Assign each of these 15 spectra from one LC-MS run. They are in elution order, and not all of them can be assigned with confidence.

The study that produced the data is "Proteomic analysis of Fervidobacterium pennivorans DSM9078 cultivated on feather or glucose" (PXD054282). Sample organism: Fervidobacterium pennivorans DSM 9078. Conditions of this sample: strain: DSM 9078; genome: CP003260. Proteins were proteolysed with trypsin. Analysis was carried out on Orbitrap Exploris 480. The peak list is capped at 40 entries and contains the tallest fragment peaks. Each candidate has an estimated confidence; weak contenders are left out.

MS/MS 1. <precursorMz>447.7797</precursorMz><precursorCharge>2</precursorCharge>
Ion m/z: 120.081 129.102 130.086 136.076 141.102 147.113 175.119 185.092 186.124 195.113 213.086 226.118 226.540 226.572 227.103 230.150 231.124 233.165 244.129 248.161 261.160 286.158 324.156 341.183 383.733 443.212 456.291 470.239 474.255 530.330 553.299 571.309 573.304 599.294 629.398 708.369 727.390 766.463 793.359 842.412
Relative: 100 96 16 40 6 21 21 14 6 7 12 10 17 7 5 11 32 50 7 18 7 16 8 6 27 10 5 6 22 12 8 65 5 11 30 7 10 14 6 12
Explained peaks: 175.119 is y1; 383.733 is y6++; 530.330 is y4; 629.398 is y5; 766.463 is y6
Proposed peptide: KHVEIIR, 0.80

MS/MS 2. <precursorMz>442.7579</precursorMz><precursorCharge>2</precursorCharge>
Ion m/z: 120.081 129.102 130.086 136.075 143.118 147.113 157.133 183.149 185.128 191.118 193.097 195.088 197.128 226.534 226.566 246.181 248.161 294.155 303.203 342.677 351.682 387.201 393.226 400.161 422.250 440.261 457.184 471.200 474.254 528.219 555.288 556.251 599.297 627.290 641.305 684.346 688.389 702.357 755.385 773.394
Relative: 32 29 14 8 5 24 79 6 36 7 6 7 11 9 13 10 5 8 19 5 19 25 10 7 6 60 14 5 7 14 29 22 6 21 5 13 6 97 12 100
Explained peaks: 129.102 is y1-H2O; 130.086 is y1-NH3; 147.113 is y1; 197.128 is b2; 248.161 is y2; 393.226 is y7++; 474.254 is y4; 688.389 is y6
Proposed peptide: VPLTPETK, 0.80

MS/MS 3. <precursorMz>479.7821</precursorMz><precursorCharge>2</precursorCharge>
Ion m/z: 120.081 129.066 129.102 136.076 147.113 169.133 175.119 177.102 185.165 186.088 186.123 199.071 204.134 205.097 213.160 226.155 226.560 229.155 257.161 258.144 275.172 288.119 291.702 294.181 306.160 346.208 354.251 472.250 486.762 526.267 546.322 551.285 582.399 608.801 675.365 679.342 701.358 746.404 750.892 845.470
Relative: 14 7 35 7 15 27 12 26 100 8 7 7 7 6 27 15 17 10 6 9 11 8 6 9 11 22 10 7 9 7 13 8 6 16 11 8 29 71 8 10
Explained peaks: 129.102 is y1-H2O; 147.113 is y1; 185.165 is a2; 213.160 is b2; 257.161 is y2-H2O; 258.144 is y2-NH3; 275.172 is y2; 288.119 is int(AES); 346.208 is y3; 546.322 is y5; 675.365 is y6; 746.404 is y7; 845.470 is y8
Proposed peptide: LVAESIAQK, 0.99

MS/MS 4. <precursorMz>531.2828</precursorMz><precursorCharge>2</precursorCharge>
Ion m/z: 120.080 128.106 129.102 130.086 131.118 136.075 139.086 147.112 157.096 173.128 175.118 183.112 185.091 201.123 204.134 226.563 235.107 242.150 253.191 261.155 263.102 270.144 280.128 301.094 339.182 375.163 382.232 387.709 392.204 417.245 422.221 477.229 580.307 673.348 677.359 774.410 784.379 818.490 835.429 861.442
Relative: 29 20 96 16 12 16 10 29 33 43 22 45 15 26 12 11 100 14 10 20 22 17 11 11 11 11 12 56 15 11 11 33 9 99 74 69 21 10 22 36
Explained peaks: 129.102 is y1-H2O; 130.086 is y1-NH3; 136.075 is immonium Y; 147.112 is y1; 157.096 is int(VG); 173.128 is a2; 183.112 is b2-H2O; 185.091 is int(SP); 201.123 is b2; 204.134 is y2; 270.144 is b3-H2O; 339.182 is y6++; 375.163 is int(PYN); 387.709 is y7++; 417.245 is y4; 422.221 is y8-H2O++; 580.307 is y5; 677.359 is y6; 774.410 is y7; 861.442 is y8
Proposed peptide: VTSPPYNVGK, 0.99

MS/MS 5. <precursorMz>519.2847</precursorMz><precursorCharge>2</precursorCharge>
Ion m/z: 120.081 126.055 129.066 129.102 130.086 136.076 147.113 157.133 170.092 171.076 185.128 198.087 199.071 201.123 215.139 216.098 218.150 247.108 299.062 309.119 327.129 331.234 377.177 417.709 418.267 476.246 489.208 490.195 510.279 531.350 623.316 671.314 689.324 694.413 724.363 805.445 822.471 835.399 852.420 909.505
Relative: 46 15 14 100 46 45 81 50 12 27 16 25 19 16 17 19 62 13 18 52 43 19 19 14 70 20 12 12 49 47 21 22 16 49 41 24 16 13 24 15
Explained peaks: 129.102 is y1-H2O; 130.086 is y1-NH3; 136.076 is immonium Y; 147.113 is y1; 157.133 is int(LA-CO); 185.128 is int(LA); 198.087 is b2-H2O; 199.071 is b2-NH3; 201.123 is y2-NH3; 216.098 is b2; 218.150 is y2; 327.129 is b3-NH3; 331.234 is y3; 418.267 is y4; 489.208 is b4-H2O; 490.195 is b4-NH3; 510.279 is parent-H2O++; 531.350 is y5; 689.324 is b6-H2O; 694.413 is y6; 805.445 is y7-NH3; 822.471 is y7; 909.505 is y8
Proposed peptide: QSQYLSLAK, 0.99

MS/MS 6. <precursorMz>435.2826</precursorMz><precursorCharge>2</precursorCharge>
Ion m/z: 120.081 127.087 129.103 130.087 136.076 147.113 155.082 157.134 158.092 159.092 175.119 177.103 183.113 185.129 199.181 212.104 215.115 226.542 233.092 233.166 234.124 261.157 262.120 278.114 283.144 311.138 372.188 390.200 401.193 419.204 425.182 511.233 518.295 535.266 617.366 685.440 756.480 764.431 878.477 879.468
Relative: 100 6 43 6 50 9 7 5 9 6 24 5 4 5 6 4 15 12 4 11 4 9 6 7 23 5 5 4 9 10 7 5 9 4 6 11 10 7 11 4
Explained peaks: 157.134 is a2; 158.092 is y1-NH3; 175.119 is y1; 185.129 is b2; 685.440 is y6; 756.480 is y7
Proposed peptide: IAGNIILR, 0.50

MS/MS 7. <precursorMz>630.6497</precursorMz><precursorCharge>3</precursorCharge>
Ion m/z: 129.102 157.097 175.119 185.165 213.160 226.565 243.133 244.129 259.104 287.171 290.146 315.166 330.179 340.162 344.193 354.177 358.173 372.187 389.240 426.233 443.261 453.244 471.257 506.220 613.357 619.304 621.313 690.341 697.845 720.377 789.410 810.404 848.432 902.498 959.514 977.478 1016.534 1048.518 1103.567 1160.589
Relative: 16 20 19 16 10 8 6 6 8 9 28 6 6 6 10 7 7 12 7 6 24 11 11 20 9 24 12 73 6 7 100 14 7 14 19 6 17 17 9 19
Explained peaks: 129.102 is a2; 157.097 is b2; 175.119 is y1; 697.845 is y11++; 810.404 is y13++; 1048.518 is y8-NH3
Proposed peptide: GVNPQTEVIDYDEVRR, 0.85

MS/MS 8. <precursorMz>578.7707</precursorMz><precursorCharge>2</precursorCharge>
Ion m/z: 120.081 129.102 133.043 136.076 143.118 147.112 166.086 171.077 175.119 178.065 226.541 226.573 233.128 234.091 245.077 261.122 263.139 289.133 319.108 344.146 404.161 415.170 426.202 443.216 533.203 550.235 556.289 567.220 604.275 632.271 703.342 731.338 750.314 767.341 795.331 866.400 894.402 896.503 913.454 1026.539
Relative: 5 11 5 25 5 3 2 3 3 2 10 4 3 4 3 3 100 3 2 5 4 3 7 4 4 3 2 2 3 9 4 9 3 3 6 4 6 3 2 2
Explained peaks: 120.081 is immonium F; 133.043 is a1; 136.076 is immonium Y; 166.086 is y1; 233.128 is int(YP-CO); 245.077 is int(DE); 261.122 is int(YP); 263.139 is y2; 289.133 is b2; 344.146 is int(DEV); 404.161 is b3; 426.202 is y3; 443.216 is int(DEVV); 533.203 is b4; 604.275 is a5; 632.271 is b5; 703.342 is a6; 731.338 is b6; 894.402 is b7
Proposed peptide: C(+57.02)KDEVVYPF, 0.99

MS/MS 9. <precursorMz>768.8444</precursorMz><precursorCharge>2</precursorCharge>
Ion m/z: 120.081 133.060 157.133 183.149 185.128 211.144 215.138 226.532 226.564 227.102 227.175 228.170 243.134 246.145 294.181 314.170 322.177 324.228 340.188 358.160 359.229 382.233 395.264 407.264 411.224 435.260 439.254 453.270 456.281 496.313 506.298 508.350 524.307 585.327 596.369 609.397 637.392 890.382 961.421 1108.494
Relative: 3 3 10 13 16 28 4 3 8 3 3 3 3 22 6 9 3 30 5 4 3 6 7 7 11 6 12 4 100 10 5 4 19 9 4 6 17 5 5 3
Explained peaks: 120.081 is immonium F; 215.138 is a2; 243.134 is b2; 358.160 is b3; 890.382 is y8; 961.421 is y9; 1108.494 is y10
Proposed peptide: LEDAFAGESMAHMK, 0.90

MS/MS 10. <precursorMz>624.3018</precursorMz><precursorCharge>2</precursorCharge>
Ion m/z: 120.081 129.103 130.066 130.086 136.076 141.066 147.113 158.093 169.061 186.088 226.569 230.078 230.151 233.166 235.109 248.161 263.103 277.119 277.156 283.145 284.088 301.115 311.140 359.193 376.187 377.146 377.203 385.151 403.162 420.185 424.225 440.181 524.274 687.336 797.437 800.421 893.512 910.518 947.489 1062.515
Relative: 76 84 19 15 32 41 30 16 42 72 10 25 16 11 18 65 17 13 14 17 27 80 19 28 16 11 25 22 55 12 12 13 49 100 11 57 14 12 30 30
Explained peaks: 120.081 is immonium F; 129.103 is y1-H2O; 130.086 is y1-NH3; 136.076 is immonium Y; 147.113 is y1; 158.093 is a2; 169.061 is b2-NH3; 186.088 is b2; 230.078 is int(ND); 230.151 is y2-H2O; 235.109 is int(DF-CO); 248.161 is y2; 263.103 is int(DF); 277.119 is int(FE); 277.156 is int(IY); 283.145 is int(YF-CO); 284.088 is b3-NH3; 301.115 is b3; 311.140 is int(YF); 359.193 is y3-H2O; 376.187 is int(DFI); 377.146 is int(NDF); 377.203 is y3; 424.225 is int(FIY); 440.181 is int(YFE); 524.274 is y4; 687.336 is y5; 800.421 is y6; 947.489 is y7; 1062.515 is y8
Proposed peptide: ANDFIYFETK, 0.99

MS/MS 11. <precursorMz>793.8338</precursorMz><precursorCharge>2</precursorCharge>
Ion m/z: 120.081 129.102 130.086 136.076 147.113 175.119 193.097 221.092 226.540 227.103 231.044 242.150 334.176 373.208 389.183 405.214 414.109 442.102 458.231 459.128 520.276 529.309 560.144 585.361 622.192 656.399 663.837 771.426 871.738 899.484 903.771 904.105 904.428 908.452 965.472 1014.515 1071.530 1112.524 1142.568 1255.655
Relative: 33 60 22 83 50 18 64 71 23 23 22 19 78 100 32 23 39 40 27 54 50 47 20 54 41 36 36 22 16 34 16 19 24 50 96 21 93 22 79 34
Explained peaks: 120.081 is immonium F; 129.102 is y1-H2O; 130.086 is y1-NH3; 136.076 is immonium Y; 147.113 is y1; 231.044 is b2; 373.208 is y3; 389.183 is int(PYQ); 442.102 is b4-NH3; 459.128 is b4; 520.276 is y4; 622.192 is b5; 908.452 is y7; 965.472 is y8
Proposed peptide: C(+39.99)SNNYGPYQFPEK, 0.75

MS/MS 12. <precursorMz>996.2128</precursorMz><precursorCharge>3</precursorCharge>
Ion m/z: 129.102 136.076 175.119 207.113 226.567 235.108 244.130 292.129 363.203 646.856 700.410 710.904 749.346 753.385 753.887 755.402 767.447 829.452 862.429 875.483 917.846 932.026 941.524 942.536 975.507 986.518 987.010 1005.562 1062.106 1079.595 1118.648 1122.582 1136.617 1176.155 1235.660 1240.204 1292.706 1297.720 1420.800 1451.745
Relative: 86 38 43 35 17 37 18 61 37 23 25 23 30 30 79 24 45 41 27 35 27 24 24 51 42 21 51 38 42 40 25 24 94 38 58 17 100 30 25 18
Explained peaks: 136.076 is immonium Y; 175.119 is y1; 207.113 is a2; 235.108 is b2; 244.130 is int(DK); 292.129 is b3; 646.856 is y12++; 700.410 is y6; 710.904 is y13++; 749.346 is b7; 767.447 is y14++; 829.452 is y7; 862.429 is b8; 875.483 is b16++; 932.026 is y17++; 942.536 is y8; 975.507 is b9; 1005.562 is y18++; 1062.106 is y19++; 1079.595 is y9; 1118.648 is y20++; 1122.582 is b10; 1136.617 is y10; 1176.155 is y21++; 1235.660 is b11; 1240.204 is y22++; 1292.706 is y12; 1297.720 is y23++; 1420.800 is y13; 1451.745 is b13
Proposed peptide: YAGVDKDILFLTDLKGVGHLEVNAIQR isolated at M+2, 0.99

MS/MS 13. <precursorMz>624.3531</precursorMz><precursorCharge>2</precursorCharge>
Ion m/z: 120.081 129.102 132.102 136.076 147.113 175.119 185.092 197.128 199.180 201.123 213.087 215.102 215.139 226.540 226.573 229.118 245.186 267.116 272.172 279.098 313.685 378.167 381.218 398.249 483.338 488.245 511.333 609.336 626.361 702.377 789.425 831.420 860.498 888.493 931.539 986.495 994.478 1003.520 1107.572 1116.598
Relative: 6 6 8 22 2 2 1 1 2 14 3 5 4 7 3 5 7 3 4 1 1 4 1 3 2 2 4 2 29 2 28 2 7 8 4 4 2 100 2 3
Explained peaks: 132.102 is y1; 136.076 is immonium Y; 201.123 is int(LD-CO); 215.102 is int(VD); 229.118 is int(LD); 245.186 is y2; 279.098 is int(DY); 313.685 is b5++; 378.167 is int(DYV); 398.249 is b3; 483.338 is a4; 511.333 is b4; 609.336 is b5-NH3; 626.361 is b5; 789.425 is b6; 860.498 is a7; 888.493 is b7; 986.495 is b8-NH3; 1003.520 is b8; 1116.598 is b9
Proposed peptide: RLQLDYVDIL, 0.99

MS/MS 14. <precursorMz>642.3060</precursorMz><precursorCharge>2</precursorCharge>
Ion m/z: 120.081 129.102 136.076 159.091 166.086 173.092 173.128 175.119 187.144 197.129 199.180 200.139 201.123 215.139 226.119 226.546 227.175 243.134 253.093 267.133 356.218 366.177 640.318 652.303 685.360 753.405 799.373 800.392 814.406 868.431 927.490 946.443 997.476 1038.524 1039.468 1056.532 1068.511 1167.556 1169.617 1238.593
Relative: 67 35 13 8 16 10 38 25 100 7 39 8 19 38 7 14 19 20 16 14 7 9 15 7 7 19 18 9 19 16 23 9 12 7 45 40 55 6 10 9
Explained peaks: 120.081 is immonium F; 166.086 is y1; 253.093 is b2; 267.133 is y2; 366.177 is b3; 652.303 is b6; 799.373 is b7; 946.443 is b8
Proposed peptide: DHIQTGFFATF, 0.95

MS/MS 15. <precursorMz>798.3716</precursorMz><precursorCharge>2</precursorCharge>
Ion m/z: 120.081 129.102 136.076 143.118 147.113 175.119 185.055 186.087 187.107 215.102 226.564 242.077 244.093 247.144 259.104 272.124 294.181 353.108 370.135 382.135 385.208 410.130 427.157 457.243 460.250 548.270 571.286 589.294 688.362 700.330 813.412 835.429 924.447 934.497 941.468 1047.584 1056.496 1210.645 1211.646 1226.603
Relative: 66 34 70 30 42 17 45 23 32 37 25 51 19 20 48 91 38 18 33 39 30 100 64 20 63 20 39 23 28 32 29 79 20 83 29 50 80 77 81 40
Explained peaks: 120.081 is immonium F; 129.102 is y1-H2O; 136.076 is immonium Y; 147.113 is y1; 185.055 is b2; 186.087 is int(GQ); 242.077 is b3; 244.093 is int(DQ); 294.181 is y2; 353.108 is b4-NH3; 370.135 is b4; 410.130 is b5-NH3; 427.157 is b5; 457.243 is y3; 571.286 is y4; 700.330 is y5; 813.412 is y6; 924.447 is y7-NH3; 941.468 is y7; 1056.496 is y8; 1226.603 is y10
Proposed peptide: SN(-17.03)GQGLDQLENYFK, 0.65; alternatively SNGQ(-17.03)GLDQLENYFK, 0.05